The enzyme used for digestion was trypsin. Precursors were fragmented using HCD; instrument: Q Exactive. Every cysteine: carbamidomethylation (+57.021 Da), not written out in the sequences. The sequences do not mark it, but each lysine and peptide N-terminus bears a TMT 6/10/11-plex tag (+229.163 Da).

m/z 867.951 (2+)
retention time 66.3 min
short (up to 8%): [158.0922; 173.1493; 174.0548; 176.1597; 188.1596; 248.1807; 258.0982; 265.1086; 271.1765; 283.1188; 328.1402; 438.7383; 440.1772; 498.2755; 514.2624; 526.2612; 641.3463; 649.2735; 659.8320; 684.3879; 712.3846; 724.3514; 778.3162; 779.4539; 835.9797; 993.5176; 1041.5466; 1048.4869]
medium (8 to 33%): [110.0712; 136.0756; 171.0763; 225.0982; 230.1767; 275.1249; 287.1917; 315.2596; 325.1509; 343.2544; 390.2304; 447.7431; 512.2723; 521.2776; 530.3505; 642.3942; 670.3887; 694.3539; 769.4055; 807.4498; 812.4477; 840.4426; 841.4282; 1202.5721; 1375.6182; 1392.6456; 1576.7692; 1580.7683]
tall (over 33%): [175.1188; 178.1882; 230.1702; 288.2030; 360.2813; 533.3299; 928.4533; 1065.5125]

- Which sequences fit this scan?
  IW[Trp->Kynurenin]HHSFYNELR
Match confidence: probable
Close rivals: n/a

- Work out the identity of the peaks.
  110.0712: imm H, 136.0756: imm Y, 158.0922: y1-NH3, 175.1188: y1, 225.0982: internal HS, 230.1702: intact tag, 271.1765: y2-NH3, 275.1249: internal HH, 288.2030: y2, 315.2596: a1, 328.1402: internal W[Trp->Kynurenin]H, 343.2544: b1, 438.7383: b5-H2O++, 447.7431: b5++, 512.2723: b6-H2O++, 514.2624: y4-NH3, 521.2776: b6++, 533.3299: b2, 642.3942: a3, 659.8320: b8++, 670.3887: b3, 694.3539: y5, 724.3514: b9++, 779.4539: a4, 807.4498: b4, 841.4282: y6, 928.4533: y7, 1041.5466: b6, 1048.4869: y8-NH3, 1065.5125: y8, 1202.5721: y9, 1375.6182: y10-NH3, 1392.6456: y10

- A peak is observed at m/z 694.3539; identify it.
  The peak at m/z 694.3539 is assigned to y5, which represents the last 5 residues (YNELR), charge 1+.

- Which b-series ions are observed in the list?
  b1, b2, b3, b4, b5, b6, b8 and b9.

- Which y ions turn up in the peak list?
  y1, y2, y5, y6, y7, y8, y9 and y10.